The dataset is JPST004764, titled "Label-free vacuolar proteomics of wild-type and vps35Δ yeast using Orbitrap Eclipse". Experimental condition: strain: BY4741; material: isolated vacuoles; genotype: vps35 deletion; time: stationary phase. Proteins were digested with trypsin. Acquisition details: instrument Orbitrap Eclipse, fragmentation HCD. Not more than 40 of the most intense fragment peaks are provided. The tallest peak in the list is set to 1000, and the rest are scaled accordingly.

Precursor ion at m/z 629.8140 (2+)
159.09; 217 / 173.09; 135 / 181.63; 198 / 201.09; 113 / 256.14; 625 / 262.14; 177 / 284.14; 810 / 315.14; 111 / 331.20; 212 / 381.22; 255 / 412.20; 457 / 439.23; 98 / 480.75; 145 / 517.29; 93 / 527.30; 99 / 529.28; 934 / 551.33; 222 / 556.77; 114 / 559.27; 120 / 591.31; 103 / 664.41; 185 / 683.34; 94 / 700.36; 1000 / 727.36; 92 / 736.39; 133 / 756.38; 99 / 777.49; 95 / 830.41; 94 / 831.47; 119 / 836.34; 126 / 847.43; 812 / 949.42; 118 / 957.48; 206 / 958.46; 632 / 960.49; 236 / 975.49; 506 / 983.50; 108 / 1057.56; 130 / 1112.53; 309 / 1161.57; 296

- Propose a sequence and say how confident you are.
  PWQFPNNIDK
Probability correct: 99%

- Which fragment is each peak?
  262.14: y2+ +DK, 700.36: y6+, 847.43: y7+ +F, 975.49: y8+ +Q, 1161.57: y9+ +W, 284.14: b2+ +PW, 412.20: b3+ +Q, 559.27: b4+ +F, 683.34: y6-NH3+, 957.48: y8-H2O+, 958.46: y8-NH3+, 256.14: a2+, 315.14: internal WQ, 439.23: internal PNNI, 159.09: W immonium

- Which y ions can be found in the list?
  y2, y6, y7, y8 and y9.

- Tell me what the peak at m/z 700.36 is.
  You are looking at y6+ at m/z 700.36, which corresponds to the last 6 residues (PNNIDK), charge 1+.

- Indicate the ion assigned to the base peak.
  The peak at m/z 700.36 is assigned to y6+, which represents the last 6 residues (PNNIDK), charge 1+.